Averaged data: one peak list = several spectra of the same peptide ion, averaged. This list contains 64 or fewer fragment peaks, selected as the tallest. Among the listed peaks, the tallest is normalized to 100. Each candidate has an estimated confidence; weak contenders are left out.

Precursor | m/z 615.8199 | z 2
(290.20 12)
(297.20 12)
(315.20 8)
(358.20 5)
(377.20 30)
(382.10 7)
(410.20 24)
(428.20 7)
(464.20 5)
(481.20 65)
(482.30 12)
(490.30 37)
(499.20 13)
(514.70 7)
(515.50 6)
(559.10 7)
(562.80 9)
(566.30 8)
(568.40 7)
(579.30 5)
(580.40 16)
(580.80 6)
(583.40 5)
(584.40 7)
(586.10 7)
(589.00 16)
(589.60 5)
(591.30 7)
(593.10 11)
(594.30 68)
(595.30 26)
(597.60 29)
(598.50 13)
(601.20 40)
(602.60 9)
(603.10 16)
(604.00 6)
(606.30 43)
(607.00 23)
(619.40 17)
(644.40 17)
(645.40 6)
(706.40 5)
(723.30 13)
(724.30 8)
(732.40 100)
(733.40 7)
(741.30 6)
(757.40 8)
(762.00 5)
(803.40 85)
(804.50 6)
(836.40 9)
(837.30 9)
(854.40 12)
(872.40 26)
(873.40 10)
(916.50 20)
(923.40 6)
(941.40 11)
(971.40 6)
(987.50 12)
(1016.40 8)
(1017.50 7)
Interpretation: ENALAIELSDR
Est. probability: 99%
Mods: none
Formula: C51H87N15O20
Calculated monoisotopic mass: 1229.6252 Da
Bond coverage: 8 of 10
Protein's organism: Schizosaccharomyces pombe
Residues whose order the peaks leave open: E1-N2, D10-R11
Fragment annotation: 290.20 [y2]; 297.20 [b3-H2O]; 315.20 [b3]; 377.20 [y3]; 410.20 [b4-H2O]; 428.20 [b4]; 481.20 [b5-H2O]; 482.30 [b5-H2O isotope]; 490.30 [y4]; 499.20 [b5]; 584.40 [a6]; 594.30 [b6-H2O]; 607.00 [prec-H2O²⁺]; 619.40 [y5]; 723.30 [b7-H2O]; 732.40 [y6]; 733.40 [y6 isotope]; 741.30 [b7]; 803.40 [y7]; 804.50 [y7 isotope]; 836.40 [b8-H2O]; 854.40 [b8]; 916.50 [y8]; 923.40 [b9-H2O]; 941.40 [b9]; 987.50 [y9]

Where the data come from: Sample from Schizosaccharomyces pombe. Fragment ions were generated by CID. Fragment m/z values are accurate only to about 0.5.